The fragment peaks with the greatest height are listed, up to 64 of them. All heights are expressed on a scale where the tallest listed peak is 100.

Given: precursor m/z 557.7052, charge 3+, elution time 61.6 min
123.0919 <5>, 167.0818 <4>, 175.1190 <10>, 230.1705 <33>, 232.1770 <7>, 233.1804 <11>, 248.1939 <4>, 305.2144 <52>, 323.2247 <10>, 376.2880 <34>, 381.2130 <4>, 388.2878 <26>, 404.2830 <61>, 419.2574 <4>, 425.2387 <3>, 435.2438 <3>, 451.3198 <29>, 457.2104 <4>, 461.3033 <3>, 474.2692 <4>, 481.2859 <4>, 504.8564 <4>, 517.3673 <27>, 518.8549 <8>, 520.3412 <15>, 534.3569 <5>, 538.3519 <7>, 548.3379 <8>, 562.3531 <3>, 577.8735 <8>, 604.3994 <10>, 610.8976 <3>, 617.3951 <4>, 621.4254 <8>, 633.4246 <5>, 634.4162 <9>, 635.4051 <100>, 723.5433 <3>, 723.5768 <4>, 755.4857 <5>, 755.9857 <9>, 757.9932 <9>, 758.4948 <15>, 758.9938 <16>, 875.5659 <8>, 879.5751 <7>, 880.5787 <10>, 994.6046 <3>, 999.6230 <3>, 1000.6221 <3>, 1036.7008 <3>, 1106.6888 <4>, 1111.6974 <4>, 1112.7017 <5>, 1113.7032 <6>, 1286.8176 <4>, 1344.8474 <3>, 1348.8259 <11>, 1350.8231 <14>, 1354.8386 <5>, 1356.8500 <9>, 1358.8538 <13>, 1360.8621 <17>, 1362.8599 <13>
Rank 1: (tmtpro)-VISK(tmtpro)PSK(tmtpro) [almost certain]
Modified residues: a TMTpro tag on the N-terminus, a TMTpro tag on K4 and a TMTpro tag on K7
Mass error: +1.5 ppm
Explained intensity: 51%
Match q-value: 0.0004
Protein: Recombining binding protein suppressor of hairless (Rbpj, P31266)
Position in protein: 189-195
Species: Mus musculus
Precursor neutral mass: 1670.094 Da
Peaks accounted for:
- y3+, 635.41
- b1+, 404.28
- intact tag, 305.21
- a1+, 376.29
- y1+, 451.32
- b2+, 517.37
- y2-H2O+, 520.34
- b3+, 604.40
- y6++, 634.42
- y5++, 577.87
- b4++, 518.85
- y2+, 538.35
- y4++, 534.36
- internal ISK(tmtpro), 633.42
- y3-H2O+, 617.40
- b4+, 1036.70
- b6++, 610.90

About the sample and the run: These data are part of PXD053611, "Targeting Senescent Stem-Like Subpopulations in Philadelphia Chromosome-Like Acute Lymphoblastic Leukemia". Sample source (organism): Mus musculus. Conditions of this sample: run type: fraction series; material: leukemia cells from xenograft; health: CRLF2-rearranged Ph-like B-cell acute lymphoblastic leukemia; treatment: ruxolitinib in vivo; extract: TiO2 phosphopeptide enrichment; mixed channels: ruxolitinib 0, 3, 7, 28, 56 days in two xenograft models; fraction: 16. Protease for the digest: trypsin. Measured on Q Exactive HF (HCD).